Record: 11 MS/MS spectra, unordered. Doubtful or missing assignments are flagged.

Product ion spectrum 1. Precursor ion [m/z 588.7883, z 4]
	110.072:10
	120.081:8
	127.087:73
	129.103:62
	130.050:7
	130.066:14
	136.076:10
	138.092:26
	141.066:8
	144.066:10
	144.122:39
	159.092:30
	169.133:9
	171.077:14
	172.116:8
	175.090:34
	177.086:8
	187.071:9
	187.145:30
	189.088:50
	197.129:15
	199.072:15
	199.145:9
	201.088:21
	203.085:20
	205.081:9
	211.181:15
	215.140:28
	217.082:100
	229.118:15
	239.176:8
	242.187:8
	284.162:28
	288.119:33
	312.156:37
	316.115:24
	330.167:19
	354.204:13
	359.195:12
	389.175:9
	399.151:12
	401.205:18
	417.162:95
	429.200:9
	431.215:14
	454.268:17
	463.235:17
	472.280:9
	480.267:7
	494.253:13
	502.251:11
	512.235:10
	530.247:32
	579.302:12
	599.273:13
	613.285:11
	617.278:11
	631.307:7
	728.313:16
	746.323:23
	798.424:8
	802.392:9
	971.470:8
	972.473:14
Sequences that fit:
1. RHGLDN[+0.9840]YRGYSLGNWVC[+71.0371]AAK (very low, 20%)
2. RHGLDNYRGYSLGNWVC[+71.0371]AAK via the M+1 peak (very low, 10%)
3. RHGLDNYRGYSLGN[+0.9840]WVC[+71.0371]AAK (very low, 10%)
Neutral mass: 2351.124 Da
Peak identities (first sequence): imm H (110.072), y1-H2O (129.103), imm Y (136.076), imm W (159.092), b7 2+ (429.200), y4 (463.235), b5 (579.302)

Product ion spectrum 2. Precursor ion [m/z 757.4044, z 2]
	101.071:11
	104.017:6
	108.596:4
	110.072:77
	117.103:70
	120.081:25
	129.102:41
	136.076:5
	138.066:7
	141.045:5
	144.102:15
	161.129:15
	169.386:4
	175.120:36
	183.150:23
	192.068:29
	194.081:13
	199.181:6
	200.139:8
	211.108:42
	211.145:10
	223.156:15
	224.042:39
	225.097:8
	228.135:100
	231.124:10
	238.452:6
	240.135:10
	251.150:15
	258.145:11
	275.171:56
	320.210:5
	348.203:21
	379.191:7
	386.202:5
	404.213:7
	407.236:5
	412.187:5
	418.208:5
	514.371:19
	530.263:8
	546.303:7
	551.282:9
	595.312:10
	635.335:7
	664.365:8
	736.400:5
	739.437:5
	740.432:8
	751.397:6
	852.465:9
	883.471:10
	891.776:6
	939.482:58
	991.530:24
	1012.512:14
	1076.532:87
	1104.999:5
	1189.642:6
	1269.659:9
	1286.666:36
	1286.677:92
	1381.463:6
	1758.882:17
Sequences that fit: no peptide assigned
Neutral mass: 1512.794 Da

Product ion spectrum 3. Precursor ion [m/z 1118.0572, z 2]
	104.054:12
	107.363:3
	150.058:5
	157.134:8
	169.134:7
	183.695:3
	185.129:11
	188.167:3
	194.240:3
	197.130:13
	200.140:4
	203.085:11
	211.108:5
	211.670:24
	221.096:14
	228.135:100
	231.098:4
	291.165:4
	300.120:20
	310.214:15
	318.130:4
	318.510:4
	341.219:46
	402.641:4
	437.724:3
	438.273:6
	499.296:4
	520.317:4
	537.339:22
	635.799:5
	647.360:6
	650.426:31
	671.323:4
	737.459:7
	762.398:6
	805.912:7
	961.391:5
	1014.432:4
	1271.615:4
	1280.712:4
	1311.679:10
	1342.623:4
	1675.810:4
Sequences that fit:
1. LNIPVISAGMDTVTESAMAIAM (high, 90%)
Intensity explained: 75%; Neutral mass: 2234.100 Da; Residues whose order the peaks leave open: L1-N2, A8-I20
Peak identities: imm M (104.054), y1 (150.058), int AI-CO (157.134), int PV-CO (169.134), int AI (185.129), int PV (197.130), a2 (200.140), y2-H2O (203.085), b2-NH3 (211.108), y2 (221.096), b2 (228.135), int TE (231.098), int TES-H2O (300.120), int IPV (310.214), int TES (318.130), b3 (341.219), b4 (438.273), b5-NH3 (520.317), b5 (537.339), b6 (650.426), b7 (737.459)

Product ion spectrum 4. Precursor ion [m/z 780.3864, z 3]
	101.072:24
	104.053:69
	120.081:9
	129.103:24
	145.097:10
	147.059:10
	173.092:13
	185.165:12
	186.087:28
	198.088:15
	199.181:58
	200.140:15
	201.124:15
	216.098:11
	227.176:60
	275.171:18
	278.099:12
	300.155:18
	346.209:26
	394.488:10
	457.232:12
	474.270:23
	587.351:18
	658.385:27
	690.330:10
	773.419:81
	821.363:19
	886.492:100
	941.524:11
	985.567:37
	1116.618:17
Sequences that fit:
1. IIMC[+71.0371]SAMGQQSMVIDAIQAGAK via the M+2 peak (high, 90%)
Neutral mass: 2338.137 Da (M+2 peak)
Peak identities: imm Q (101.072), imm M (104.053), y1-H2O (129.103), int GQ (186.087), int QS-H2O (198.088), a2 (199.181), y2-H2O (200.140), y2-NH3 (201.124), int QS (216.098), b2 (227.176), y3 (275.171), int IDA (300.155), y4 (346.209), y5-NH3 (457.232), y5 (474.270), y6 (587.351), y7 (658.385), b6 (690.330), y8 (773.419), b7 (821.363), y9 (886.492), y10 (985.567), y11 (1116.618)

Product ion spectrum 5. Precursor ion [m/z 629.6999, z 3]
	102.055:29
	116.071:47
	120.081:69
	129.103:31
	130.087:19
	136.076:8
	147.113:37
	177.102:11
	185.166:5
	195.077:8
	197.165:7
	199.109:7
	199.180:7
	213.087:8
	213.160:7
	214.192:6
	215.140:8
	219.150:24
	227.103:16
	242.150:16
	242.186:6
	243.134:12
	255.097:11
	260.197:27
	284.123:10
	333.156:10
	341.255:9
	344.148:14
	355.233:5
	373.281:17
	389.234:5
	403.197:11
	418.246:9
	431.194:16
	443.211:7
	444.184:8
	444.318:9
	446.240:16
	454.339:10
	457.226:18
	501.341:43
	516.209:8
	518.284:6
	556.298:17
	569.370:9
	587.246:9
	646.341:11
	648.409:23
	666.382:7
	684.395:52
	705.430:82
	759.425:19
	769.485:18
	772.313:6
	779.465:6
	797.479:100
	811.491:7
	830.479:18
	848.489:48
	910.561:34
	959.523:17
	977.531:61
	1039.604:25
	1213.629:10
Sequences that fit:
1. KIVLDDLIEE(+14.02)GFGALIK (high, 90%)
Intensity explained: 74%; Neutral mass: 1886.078 Da; Residues whose order the peaks leave open: K1-I2
Peak identities: imm E (102.055), imm F (120.081), y1-H2O (129.103), y1-NH3 (130.087), y1 (147.113), int IV-CO (185.166), int IV (213.160), a2 (214.192), int IE-CO (215.140), int GAL (242.150), b2 (242.186), int IE (243.134), y2 (260.197), int GFGA (333.156), b3 (341.255), int LDD (344.148), int GALI (355.233), y3 (373.281), int VLDD (443.211), y4 (444.318), b4 (454.339), int LDDL (457.226), y5 (501.341), b5 (569.370), y6 (648.409), b6-H2O (666.382), b6 (684.395), y7 (705.430), a7 (769.485), b7-H2O (779.465), b7 (797.479), y8-H2O (830.479), y8 (848.489), b8 (910.561), y9-H2O (959.523), y9 (977.531), b9 (1039.604)

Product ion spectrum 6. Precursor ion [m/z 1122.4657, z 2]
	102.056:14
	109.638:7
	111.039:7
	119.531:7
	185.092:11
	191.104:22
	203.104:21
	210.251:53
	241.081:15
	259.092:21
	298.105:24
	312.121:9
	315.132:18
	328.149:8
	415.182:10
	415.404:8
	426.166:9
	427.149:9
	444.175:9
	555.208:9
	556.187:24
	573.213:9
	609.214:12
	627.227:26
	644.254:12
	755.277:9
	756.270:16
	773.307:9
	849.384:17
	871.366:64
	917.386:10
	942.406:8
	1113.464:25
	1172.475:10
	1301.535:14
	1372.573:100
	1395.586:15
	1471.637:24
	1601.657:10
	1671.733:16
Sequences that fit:
1. QGEEEAEVAEETAPETETTTA and a sodium ion in place of a proton (+21.982 Da), position not fixed by the fragments (high, 90%)
Neutral mass: 2242.917 Da
Peak identities: imm E (102.056), int TT-H2O (185.092), y2 (191.104), int TT (203.104), int EE-H2O (241.081), int EE (259.092), b3-NH3 (298.105), b3 (315.132), b4-H2O (426.166), b4-NH3 (427.149), b4 (444.175), b5-H2O (555.208), b5-NH3 (556.187), b5 (573.213), b6-NH3 (627.227), b6 (644.254), b7-H2O (755.277), b7-NH3 (756.270), b7 (773.307), y8 (871.366), y9 (942.406), parent-H2O 2+ (1113.464), y11 (1172.475), y12 (1301.535), y13 (1372.573), y14 (1471.637), y16 (1671.733)

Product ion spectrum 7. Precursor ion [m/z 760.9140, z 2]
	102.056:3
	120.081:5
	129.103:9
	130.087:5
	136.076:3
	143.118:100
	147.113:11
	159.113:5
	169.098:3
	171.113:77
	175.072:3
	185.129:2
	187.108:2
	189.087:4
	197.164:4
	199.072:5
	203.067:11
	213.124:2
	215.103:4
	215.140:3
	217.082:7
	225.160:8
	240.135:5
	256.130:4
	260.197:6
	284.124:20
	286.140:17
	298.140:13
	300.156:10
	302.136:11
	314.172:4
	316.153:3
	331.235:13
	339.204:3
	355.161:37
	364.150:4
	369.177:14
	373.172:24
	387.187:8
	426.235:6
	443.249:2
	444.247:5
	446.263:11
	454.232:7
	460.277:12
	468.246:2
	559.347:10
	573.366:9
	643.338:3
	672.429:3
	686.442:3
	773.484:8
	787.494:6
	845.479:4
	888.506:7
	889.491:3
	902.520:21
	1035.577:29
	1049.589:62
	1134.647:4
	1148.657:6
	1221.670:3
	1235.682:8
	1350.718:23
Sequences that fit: unassigned
Neutral mass: 1519.813 Da

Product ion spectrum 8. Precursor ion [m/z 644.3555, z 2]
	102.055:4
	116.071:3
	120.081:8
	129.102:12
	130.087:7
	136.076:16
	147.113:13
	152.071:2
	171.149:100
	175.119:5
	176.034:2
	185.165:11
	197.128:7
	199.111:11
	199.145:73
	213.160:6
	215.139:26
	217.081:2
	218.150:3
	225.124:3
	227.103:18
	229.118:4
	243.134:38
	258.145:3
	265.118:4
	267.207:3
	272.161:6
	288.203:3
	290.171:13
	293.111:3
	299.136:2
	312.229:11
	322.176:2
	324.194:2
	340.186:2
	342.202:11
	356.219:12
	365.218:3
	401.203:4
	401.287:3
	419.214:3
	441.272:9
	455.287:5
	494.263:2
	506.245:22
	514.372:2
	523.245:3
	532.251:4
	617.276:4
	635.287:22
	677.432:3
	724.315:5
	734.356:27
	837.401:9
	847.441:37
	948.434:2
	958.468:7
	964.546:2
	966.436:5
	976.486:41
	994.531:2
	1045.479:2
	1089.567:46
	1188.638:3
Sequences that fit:
1. VVIELVESEE(+14.02)K (high, 90%)
Intensity explained: 80%; Neutral mass: 1286.696 Da; Residues whose order the peaks leave open: none
Peak identities: imm E (102.055), y1-H2O (129.102), y1-NH3 (130.087), y1 (147.113), a2 (171.149), int VI-CO (185.165), b2 (199.145), int VI (213.160), int IE-CO (215.139), int ES (217.081), int IE-H2O (225.124), int VE (229.118), int IE (243.134), y2-H2O (272.161), y2 (290.171), b3 (312.229), int VIE-H2O (324.194), int VIE (342.202), int IEL (356.219), y3-H2O (401.203), y3 (419.214), b4 (441.272), int VIEL (455.287), y4 (506.245), y5-H2O (617.276), y5 (635.287), y6 (734.356), y7 (847.441), y8-H2O (958.468), y8 (976.486), y9 (1089.567), y10 (1188.638)

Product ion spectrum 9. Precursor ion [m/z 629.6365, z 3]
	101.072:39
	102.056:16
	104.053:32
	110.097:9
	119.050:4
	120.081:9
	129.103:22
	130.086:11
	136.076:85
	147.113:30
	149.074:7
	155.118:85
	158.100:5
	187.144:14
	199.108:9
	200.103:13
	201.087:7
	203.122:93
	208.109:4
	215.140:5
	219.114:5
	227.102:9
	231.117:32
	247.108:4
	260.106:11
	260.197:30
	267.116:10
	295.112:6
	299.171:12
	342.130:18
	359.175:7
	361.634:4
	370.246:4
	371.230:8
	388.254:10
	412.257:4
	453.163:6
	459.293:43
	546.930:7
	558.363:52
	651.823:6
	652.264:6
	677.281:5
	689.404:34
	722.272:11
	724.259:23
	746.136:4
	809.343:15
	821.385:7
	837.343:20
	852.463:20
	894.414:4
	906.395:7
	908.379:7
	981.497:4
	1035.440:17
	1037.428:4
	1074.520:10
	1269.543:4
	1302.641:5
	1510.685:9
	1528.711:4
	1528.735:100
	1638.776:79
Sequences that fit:
1. VMQPEDLAEYMVAQLK plus a sodium ion in place of a proton (+21.982 Da), site not determined (high, 90%)
Neutral mass: 1885.888 Da
Peak identities: imm Q (101.072), imm E (102.056), imm M (104.053), y1-H2O (129.103), y1-NH3 (130.086), imm Y (136.076), y1 (147.113), int PE-CO (199.108), int AQ (200.103), int AE (201.087), a2 (203.122), int PE (227.102), b2 (231.117), int MQ (260.106), y2 (260.197), int YM-CO (267.116), int YM (295.112), int VAQ (299.171), b3 (359.175), y3-H2O (370.246), y3-NH3 (371.230), y3 (388.254), int VAQL (412.257), y4 (459.293), y5 (558.363), y11 2+ (651.823), int PED(+21.98)LAE (677.281), y6 (689.404), b6 (722.272), y7 (852.463), y15 2+ (894.414), b8 (906.395), y8 (981.497), b9 (1035.440), y11 (1302.641), y13 (1528.735), y14-H2O (1638.776)

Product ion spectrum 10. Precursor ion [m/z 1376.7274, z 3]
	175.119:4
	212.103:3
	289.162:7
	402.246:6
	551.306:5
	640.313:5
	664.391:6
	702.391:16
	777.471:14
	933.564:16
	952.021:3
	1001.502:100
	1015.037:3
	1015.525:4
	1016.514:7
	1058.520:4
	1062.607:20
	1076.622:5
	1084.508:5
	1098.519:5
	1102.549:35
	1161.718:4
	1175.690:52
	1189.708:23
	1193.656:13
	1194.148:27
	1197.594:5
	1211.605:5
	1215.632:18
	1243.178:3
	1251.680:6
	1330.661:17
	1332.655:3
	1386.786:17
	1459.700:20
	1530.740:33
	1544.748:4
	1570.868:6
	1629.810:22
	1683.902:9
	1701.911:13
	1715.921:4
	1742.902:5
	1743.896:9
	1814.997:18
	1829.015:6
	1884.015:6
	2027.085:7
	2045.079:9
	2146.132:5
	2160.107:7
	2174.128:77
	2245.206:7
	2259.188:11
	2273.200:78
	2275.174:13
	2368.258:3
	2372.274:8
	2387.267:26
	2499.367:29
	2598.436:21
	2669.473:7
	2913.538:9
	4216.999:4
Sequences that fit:
1. RVTGHLLGVEIPNPSMISE(+14.02)EVIIVAEDLTPSDTAQLNR (moderate, 80%)
2. RVTGHLLGVEIPNPSMISEE(+14.02)VIIVAEDLTPSDTAQLNR (very low, 10%)
Neutral mass: 4127.160 Da
Peak identities (first sequence): y1 (175.119), int PN (212.103), y2 (289.162), y3 (402.246), b5 (551.306), int PNPSMI (640.313), b6 (664.391), y6 (702.391), b7 (777.471), b9 (933.564), y9 (1001.502), b10 (1062.607), y10 (1102.549), b11 (1175.690), b22 2+ (1193.656), b22 2+ isotope (1194.148), y11 (1215.632), y12 (1330.661), b13 (1386.786), y13 (1459.700), y14 (1530.740), b15 (1570.868), y15 (1629.810), b16-H2O (1683.902), b16 (1701.911), y16 (1742.902), y16 isotope (1743.896), b17 (1814.997), b18-H2O (1884.015), b19-H2O (2027.085), b19 (2045.079), a20 (2146.132), b20 (2174.128), a21 (2245.206), b21 (2273.200), b22-H2O (2368.258), b23 (2499.367), b24 (2598.436), b25 (2669.473), b27 (2913.538)

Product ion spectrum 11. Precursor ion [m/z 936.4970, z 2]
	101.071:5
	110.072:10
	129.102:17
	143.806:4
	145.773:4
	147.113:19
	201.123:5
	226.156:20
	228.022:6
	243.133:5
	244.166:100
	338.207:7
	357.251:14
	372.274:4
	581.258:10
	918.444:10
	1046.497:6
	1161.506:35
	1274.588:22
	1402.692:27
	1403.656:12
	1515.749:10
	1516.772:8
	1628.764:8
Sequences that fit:
1. ELLEEHNAQD(-18.01)IQIIPK (very low, 30%)
2. ELLE(-18.01)EHNAQDIQIIPK (very low, 30%)
3. ELLEE(-18.01)HNAQDIQIIPK (very low, 30%)
Neutral mass: 1870.979 Da
Peak identities (first sequence): imm Q (101.071), imm H (110.072), y1-H2O (129.102), y1 (147.113), y2-H2O (226.156), b2 (243.133), y2 (244.166), b3-H2O (338.207), y3 (357.251), b10 2+ (581.258), b8-H2O (918.444), b9-H2O (1046.497), b10 (1161.506), b11 (1274.588), b13 (1515.749), y13 (1516.772)

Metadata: Species: Bacillus subtilis subsp. subtilis str. 168. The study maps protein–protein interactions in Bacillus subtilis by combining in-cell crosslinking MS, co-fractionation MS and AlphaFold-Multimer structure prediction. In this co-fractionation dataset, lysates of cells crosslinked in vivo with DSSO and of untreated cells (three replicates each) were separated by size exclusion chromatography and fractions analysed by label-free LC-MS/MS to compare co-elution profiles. Proteolysis: trypsin. The measurements were made on Q Exactive.